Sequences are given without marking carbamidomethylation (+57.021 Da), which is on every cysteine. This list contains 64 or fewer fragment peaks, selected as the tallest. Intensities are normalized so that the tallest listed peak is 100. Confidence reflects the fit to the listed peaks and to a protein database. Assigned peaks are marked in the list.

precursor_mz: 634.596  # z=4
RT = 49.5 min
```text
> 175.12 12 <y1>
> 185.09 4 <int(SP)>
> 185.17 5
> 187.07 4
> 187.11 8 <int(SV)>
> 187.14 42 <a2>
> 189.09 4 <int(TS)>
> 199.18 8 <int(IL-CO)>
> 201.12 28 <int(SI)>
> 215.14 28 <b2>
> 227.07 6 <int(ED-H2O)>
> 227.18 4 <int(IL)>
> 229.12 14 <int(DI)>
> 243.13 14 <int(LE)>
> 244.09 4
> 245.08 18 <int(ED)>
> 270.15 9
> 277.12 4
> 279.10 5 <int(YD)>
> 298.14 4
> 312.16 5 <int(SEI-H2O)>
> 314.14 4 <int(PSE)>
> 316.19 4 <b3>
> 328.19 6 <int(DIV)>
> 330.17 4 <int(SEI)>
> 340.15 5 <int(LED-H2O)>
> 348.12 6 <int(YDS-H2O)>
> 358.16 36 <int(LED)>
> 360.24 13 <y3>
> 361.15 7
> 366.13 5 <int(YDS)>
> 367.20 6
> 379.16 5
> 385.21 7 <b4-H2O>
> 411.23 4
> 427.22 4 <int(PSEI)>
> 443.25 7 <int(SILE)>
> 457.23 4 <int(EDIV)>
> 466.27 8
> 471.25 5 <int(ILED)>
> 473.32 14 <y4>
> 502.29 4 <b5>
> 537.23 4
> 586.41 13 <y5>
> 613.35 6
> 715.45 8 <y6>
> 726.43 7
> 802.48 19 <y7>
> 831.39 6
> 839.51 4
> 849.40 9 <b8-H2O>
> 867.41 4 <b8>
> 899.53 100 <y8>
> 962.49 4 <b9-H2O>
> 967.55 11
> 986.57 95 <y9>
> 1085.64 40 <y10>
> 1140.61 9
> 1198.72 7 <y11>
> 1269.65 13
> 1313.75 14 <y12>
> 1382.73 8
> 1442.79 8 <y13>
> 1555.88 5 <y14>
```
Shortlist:
- TLTSVYDSILEDIVSPSEIIGKR, probability 0.99
Elemental formula: C112H187N27O39
Matched intensity: 84%
Bonds covered: 17 of 22
Source protein: 40S ribosomal protein S7 (PF3D7_1302800, Q8IET7)
Residues whose order the peaks leave open: T1-L2, S4-V5, Y6-S8, G21-K22

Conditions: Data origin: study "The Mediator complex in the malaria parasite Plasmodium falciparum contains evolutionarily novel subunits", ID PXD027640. Sample from Plasmodium falciparum 3D7. Sample details: strain: 3D7; genotype: PfMed31 HA-tagged; treatment: bait: PfMed31-HA. Protein cleavage by trypsin. Acquired on Q Exactive.